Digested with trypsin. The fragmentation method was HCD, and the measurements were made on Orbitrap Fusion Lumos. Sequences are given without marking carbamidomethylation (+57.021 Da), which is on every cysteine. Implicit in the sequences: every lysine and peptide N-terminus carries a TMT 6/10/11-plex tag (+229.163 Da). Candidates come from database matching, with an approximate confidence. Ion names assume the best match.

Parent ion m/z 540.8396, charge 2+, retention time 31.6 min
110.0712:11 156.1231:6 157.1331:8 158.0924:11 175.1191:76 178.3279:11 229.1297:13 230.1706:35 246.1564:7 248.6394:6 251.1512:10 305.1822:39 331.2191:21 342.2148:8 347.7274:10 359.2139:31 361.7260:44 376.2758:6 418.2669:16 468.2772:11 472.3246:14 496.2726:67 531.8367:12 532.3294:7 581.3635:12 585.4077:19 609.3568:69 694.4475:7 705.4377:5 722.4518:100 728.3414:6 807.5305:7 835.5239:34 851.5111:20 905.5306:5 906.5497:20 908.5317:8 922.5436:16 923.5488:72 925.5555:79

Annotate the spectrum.
175.12 y1+, 609.36 b3+, 496.27 b2+, 361.73 b4++, 230.17 tag ion, 835.52 b5+, 359.21 b1+, 331.22 a1+, 585.41 y5+, 418.27 b5++, 472.32 y4+, 229.13 y2-NH3+, 531.84 p-H2O++, 581.36 a3+, 158.09 y1-NH3+, 110.07 H immonium, 468.28 a2+, 251.15 internal HL, 342.21 y3-NH3+, 807.53 a5+, 246.16 y2+, 532.33 p-NH3++, 705.44 y6-NH3+

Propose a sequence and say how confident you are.
EHLLLAR
Posterior probability: 0.99

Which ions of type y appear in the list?
y1, y2, y4 and y5.